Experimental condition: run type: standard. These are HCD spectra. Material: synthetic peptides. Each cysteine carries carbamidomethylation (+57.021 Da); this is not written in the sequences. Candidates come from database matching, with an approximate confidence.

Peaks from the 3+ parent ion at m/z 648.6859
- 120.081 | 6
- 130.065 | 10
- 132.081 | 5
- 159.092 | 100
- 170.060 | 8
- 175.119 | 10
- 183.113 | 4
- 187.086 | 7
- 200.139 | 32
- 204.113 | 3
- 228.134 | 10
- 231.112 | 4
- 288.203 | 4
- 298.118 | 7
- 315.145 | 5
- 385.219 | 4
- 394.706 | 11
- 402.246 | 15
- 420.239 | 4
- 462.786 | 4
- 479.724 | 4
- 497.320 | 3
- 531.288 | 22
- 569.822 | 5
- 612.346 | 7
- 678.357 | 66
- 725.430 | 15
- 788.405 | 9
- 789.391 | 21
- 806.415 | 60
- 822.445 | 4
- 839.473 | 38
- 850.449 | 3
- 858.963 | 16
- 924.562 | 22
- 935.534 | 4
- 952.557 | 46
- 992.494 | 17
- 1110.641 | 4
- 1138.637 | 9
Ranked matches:
- NILRIDNLWQFENLR (almost certain)
Elemental formula: C88H138N26O24 | Theoretical neutral mass: 1943.0377 Da | Bonds covered: 11 of 14 | Observed mass: 1943.036 Da
Interpreted peaks: immonium F = 120.08, immonium W = 159.09, y1 = 175.12, a2 = 200.14, b2 = 228.13, y2 = 288.20, int WQ = 315.15, y3-NH3 = 385.22, y6-H2O^2 = 394.71, y3 = 402.25, b7^2 = 420.24, b4 = 497.32, y4 = 531.29, b9^2 = 569.82, y5 = 678.36, b6 = 725.43, y6-H2O = 788.41, y6-NH3 = 789.39, y6 = 806.42, b7-NH3 = 822.45, b7 = 839.47, y13-NH3^2 = 850.45, y13^2 = 858.96, a8 = 924.56, b8-NH3 = 935.53, b8 = 952.56, y7 = 992.49, a9 = 1110.64, b9 = 1138.64